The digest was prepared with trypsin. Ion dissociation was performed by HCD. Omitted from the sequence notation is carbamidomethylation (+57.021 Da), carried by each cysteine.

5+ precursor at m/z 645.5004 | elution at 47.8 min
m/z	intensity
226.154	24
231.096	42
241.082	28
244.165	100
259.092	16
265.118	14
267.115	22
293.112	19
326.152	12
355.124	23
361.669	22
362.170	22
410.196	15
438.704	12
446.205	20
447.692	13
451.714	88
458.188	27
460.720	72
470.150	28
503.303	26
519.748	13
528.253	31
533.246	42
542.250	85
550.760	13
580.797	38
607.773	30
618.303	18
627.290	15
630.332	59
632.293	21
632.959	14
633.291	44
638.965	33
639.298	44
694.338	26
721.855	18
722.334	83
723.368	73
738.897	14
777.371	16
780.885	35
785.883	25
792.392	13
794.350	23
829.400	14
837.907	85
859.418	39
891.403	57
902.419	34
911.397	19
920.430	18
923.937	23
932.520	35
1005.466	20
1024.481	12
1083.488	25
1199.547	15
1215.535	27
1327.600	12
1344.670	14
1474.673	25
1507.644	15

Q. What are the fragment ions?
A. 244.165 (y2), 503.303 (y4), 792.392 (y7), 721.855 (y12(2+)), 785.883 (y13(2+)), 859.418 (y14(2+)), 923.937 (y15(2+)), 1005.466 (y16(2+)), 326.152 (b6(2+)), 722.334 (b7), 361.669 (b7(2+)), 410.196 (b8(2+)), 920.430 (b9), 460.720 (b9(2+)), 1083.488 (b10), 542.250 (b10(2+)), 607.773 (b11(2+)), 891.403 (b15(2+)), 226.154 (y2-18), 777.371 (y13-17(2+)), 633.291 (b6-18), 902.419 (b9-18), 451.714 (b9-18(2+)), 533.246 (b10-18(2+)), 694.338 (a7), 265.118 (int. TY), 293.112 (int. YE), 362.170 (int. PTY)

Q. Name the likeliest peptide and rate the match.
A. NHRDAGAPTYMYEFQYRPSFSSDMKPK
Confidence: very high

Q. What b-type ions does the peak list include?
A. b6, b7, b8, b9, b10, b11 and b15.

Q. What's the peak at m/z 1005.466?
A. The ion y16(2+) gives the peak at m/z 1005.466; it corresponds to the last 16 residues (YEFQYRPSFSSDMKPK), charge 2+.